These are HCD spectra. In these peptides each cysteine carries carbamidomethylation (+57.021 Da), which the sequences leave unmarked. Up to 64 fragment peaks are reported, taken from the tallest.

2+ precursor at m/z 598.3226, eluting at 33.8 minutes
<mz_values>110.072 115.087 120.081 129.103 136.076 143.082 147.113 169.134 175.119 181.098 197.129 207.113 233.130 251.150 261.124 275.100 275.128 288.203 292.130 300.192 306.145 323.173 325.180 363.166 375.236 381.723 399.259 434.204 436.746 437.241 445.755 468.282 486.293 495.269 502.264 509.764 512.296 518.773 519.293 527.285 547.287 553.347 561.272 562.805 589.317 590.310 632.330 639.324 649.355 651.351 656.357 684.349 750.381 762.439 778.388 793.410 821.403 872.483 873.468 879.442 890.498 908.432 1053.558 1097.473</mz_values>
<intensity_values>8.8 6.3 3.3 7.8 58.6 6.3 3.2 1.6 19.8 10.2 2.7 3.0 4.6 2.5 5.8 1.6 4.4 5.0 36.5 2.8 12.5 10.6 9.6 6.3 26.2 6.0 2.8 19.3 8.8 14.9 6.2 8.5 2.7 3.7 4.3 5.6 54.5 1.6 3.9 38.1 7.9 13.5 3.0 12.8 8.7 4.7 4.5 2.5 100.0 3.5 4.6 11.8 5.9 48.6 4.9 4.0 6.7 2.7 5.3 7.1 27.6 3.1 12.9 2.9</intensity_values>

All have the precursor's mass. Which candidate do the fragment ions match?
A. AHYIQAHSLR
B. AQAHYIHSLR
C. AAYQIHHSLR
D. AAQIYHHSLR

AAYQIHHSLR, labeled C. The b and y ions that match come to 8 for A, 8 for B, 20 for C and 14 for D.

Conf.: very strong, 99%
Fragment assignments:
110.07	imm(H)
115.09	a2+
136.08	imm(Y)
143.08	b2+
175.12	y1+
251.15	internal-IH
275.13	internal-HH
288.20	y2+
292.13	internal-YQ
306.15	b3+
325.18	y5++
363.17	internal-AYQ
375.24	y3+
381.72	y6++
434.20	b4+
436.75	y7-H2O++
437.24	y7-NH3++
445.76	y7++
495.27	y4-NH3+
502.26	b9-H2O++
512.30	y4+
518.77	y8-NH3++
519.29	a5+
527.29	y8++
547.29	b5+
562.81	y9++
589.32	parent-H2O++
632.33	y5-NH3+
649.36	y5+
656.36	a6+
684.35	b6+
762.44	y6+
793.41	a7+
821.40	b7+
872.48	y7-H2O+
873.47	y7-NH3+
890.50	y7+
908.43	b8+
1053.56	y8+